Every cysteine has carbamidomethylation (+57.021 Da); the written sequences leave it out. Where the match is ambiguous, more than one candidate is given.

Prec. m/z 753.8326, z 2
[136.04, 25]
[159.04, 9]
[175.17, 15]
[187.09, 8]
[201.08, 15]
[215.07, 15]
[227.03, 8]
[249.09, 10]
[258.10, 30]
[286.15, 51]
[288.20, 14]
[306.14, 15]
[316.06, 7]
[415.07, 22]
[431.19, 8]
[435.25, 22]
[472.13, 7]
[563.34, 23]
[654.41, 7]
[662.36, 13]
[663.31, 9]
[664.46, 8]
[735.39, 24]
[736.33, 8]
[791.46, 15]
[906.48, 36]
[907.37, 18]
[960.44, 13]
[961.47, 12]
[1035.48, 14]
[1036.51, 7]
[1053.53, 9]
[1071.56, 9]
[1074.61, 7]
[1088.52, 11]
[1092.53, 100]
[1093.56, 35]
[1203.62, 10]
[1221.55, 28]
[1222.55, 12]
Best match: (+42.01)-GDAEGEDEVQFLR (confidence 90%)
Precursor error: -8.5 ppm; Share of listed intensity explained: 71%; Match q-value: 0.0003; Protein match: Ryanodine receptor 1 (RYR1, P21817); Order not shown by the fragments: G1-D2
Ion assignments:
- y1, 175.17
- y2, 288.20
- y3, 435.25
- y4, 563.34
- y5, 662.36
- y6, 791.46
- y7, 906.48
- y8, 1035.48
- y9, 1092.53
- y10, 1221.55
- b2, 215.07
- b3, 286.15
- b4, 415.07
- b5, 472.13
- y9-H2O, 1074.61
- y10-H2O, 1203.62
- a2, 187.09
- a3, 258.10
- y7 iso1, 907.37
- y8 iso1, 1036.51
- y9 iso1, 1093.56
- y10 iso1, 1222.55

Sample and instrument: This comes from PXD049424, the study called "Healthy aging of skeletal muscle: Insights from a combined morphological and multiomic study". The sample was obtained from Homo sapiens. Conditions of this sample: material: skeletal muscle biopsy; clinical group: healthy (no neuromuscular disorder); extract: whole tissue protein lysate, tryptic digest. Digestion of the proteins employed trypsin. Precursors were fragmented using HCD; instrument: Orbitrap Fusion Lumos. Fragment masses are of low resolution, good to about 0.5 m/z.